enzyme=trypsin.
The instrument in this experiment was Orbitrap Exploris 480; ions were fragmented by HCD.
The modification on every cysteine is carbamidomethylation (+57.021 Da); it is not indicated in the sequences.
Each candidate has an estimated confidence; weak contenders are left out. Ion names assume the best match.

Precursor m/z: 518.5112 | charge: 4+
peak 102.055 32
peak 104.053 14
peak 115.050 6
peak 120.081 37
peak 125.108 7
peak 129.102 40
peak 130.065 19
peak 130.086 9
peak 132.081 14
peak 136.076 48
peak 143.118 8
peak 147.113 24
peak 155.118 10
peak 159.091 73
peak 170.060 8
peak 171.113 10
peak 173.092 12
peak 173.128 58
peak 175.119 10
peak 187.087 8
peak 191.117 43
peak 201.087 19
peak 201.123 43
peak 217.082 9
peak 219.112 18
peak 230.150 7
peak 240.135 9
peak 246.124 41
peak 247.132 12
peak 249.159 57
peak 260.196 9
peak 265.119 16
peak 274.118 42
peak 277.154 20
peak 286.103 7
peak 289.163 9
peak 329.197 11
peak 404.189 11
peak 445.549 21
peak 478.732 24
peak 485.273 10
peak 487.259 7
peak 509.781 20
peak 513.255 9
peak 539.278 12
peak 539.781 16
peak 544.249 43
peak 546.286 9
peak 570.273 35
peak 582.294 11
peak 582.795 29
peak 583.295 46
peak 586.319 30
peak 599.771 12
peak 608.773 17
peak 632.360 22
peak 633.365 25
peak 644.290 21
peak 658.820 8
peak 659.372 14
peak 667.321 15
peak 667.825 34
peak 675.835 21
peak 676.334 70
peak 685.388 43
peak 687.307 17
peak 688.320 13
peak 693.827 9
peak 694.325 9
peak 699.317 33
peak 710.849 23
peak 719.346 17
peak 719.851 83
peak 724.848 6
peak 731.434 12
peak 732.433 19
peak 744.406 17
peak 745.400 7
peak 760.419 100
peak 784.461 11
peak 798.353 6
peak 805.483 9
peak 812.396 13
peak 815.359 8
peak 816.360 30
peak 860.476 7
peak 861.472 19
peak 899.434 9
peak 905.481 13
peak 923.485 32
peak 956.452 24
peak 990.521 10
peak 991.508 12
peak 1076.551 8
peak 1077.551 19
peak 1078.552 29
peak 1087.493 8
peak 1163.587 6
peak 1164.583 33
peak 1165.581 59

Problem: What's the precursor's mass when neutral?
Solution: Computed: 2070.016 Da. Method: (m/z − 1.00728) × 4.

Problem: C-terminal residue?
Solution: R, that is, arginine.

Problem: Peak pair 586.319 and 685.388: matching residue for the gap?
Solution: Delta = 99.069; match: valine (V) (residue mass 99.068).

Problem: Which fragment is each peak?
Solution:
* 102.055 = immonium E
* 104.053 = immonium M
* 173.128 = a2
* 175.119 = y1
* 201.123 = b2
* 478.732 = y9²⁺
* 513.255 = y4
* 544.249 = y10²⁺
* 570.273 = y5
* 586.319 = b6
* 599.771 = y11-H2O²⁺
* 608.773 = y11²⁺
* 644.290 = y12²⁺
* 685.388 = b7
* 693.827 = y13²⁺
* 694.325 = y13²⁺ M+1
* 699.317 = y6
* 784.461 = b8
* 812.396 = y7
* 899.434 = y8
* 956.452 = y9
* 1087.493 = y10

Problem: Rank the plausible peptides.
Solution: VTKADAVVAEMGSLEGSNHR
Conf.: 0.99
Probably mixed in: LSWSSEEVDEKLK (3+, m/z 517.26): y1 147.113, y2 260.196, y5 632.360, y6 731.434, y7 860.476, y9 1076.551, y10 1163.587